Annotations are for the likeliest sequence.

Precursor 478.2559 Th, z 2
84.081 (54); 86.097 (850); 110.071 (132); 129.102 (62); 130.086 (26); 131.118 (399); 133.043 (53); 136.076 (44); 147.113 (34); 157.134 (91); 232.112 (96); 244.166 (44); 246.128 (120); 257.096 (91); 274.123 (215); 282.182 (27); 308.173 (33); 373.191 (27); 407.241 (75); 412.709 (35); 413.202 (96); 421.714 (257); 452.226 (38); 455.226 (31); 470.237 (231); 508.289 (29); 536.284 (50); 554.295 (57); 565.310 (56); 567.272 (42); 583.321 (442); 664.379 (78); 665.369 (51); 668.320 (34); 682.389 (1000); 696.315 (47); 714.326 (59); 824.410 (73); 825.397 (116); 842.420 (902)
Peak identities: 682.39 (y5); 842.42 (y6); 86.10 (imm. L/I); 421.71 (y6^2+); 274.12 (b2); 246.13 (a2); 825.40 (y6-NH3); 413.20 (y6-NH3^2+); 664.38 (y5-H2O); 824.41 (y6-H2O); 129.10 (y1-H2O); 84.08 (imm. K-NH3); 133.04 (imm. C(cam)); 665.37 (y5-NH3); 536.28 (internal LLKT(+79.97)); 412.71 (y6-H2O^2+); 147.11 (y1); 130.09 (y1-NH3)
Candidates: {"IC(+57.02)LLKT(+79.97)K": "fairly high"}
Modifications: carbamidomethylation on C2 and phosphorylation on T6
Chemical formula: C39H75N10O13PS
Theoretical neutral mass: 954.4973 Da
Precursor error: -0.1 ppm
Share of listed intensity explained: 66%
Backbone bonds with an ion: 3 of 6

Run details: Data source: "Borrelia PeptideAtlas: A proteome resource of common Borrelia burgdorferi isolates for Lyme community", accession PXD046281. Taxonomy: Borreliella burgdorferi. Conditions of this sample: run type: fraction series; strain: B31-5A4; extract: total proteome, high pH reversed-phase fractionation; fraction: fraction 12.